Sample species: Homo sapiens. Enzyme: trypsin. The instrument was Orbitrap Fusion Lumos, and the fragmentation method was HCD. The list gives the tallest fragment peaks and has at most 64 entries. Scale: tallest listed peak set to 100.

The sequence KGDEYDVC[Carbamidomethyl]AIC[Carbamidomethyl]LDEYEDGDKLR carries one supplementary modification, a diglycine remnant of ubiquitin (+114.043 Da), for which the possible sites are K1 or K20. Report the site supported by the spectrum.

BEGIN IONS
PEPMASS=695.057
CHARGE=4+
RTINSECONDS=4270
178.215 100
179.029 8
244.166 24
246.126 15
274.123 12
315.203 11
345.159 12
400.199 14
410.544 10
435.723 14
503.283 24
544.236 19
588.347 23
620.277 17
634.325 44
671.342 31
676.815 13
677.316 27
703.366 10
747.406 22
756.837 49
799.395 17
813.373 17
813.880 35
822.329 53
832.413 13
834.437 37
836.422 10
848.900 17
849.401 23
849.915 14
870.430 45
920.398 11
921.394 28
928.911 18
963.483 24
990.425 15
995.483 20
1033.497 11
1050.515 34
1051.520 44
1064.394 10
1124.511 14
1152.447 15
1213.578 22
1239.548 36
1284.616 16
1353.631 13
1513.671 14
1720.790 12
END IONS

y12(2+) at 756.837, b6 at 822.329 and y10 at 1239.548 will fit K1 but will not fit K20. Site assignment: K1 (K[GG]GDEYDVC[Carbamidomethyl]AIC[Carbamidomethyl]LDEYEDGDKLR).

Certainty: firm, 99%
Annotation: [(588.347, "y5"), (703.366, "y6"), (832.413, "y7"), (995.483, "y8"), (1124.511, "y9"), (1239.548, "y10"), (620.277, "y10(2+)"), (676.815, "y11(2+)"), (756.837, "y12(2+)"), (813.373, "y13(2+)"), (848.900, "y14(2+)"), (928.911, "y15(2+)"), (544.236, "b4"), (822.329, "b6"), (921.394, "b7"), (1152.447, "b9"), (920.398, "y15-NH3(2+)"), (1064.394, "b8-NH3"), (345.159, "internal-C[Carbamidomethyl]AI"), (849.401, "y14(2+) isotope")]